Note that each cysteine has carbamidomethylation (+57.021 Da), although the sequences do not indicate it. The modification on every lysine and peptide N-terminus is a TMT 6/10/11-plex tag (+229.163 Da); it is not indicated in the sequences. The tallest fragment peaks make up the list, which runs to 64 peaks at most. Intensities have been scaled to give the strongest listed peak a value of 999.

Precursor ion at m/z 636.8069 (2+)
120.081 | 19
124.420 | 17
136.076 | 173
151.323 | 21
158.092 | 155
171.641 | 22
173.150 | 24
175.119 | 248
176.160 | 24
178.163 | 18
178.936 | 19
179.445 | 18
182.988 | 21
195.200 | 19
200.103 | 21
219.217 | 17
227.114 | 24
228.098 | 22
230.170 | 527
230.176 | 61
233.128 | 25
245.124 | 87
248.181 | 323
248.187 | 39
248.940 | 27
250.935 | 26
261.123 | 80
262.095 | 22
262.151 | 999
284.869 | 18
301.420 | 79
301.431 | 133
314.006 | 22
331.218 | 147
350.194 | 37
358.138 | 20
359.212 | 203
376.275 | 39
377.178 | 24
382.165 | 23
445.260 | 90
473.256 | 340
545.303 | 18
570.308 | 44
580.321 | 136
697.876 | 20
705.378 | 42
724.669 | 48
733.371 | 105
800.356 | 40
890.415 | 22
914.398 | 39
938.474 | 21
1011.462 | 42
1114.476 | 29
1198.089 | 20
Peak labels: 175.119 -> y1 +R; 262.151 -> y2 +S; 377.178 -> y3 +D; 800.356 -> y6 +PYY; 914.398 -> y7 +N; 359.212 -> b1 +E; 473.256 -> b2 +N; 570.308 -> b3 +P; 733.371 -> b4 +Y; 1011.462 -> b6 +YD; 158.092 -> y1-NH3; 245.124 -> y2-NH3; 331.218 -> a1; 445.260 -> a2; 705.378 -> a4; 233.128 -> PY-CO internal; 261.123 -> PY internal; 136.076 -> Y immonium; 230.170 -> tag ion
Peptide matches:
  ENPYYDSR: 0.99
Modified residues: only the fixed ones | Formula: C53[13C]4H82N13[15N]O19 | Intensity explained: 70% | Bond coverage: 7 of 7 | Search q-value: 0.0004 | Precursor neutral mass: 1271.599 Da | Order not fixed by the main ion series: none

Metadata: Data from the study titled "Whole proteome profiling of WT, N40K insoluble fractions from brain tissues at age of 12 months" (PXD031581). Sampled organism(s): Mus musculus. Hippocampus extracted with RIPA; insoluble pellet in 8 M urea/2% SDS, in-gel digestion, TMT labeling, basic pH RP-HPLC into 80 fractions, 2.5 h C18 nanoLC gradient, Q Exactive HF data-dependent MS/MS. Experimental condition: run type: fraction series; material: hippocampus; time: 12 months of age; extract: RIPA-insoluble fraction (8 M urea, 2% SDS); tmt mix: wild type and N40K transgenic; fraction: 29. The peptides result from digestion with trypsin. The fragmentation method was HCD, and the measurements were made on Q Exactive HF.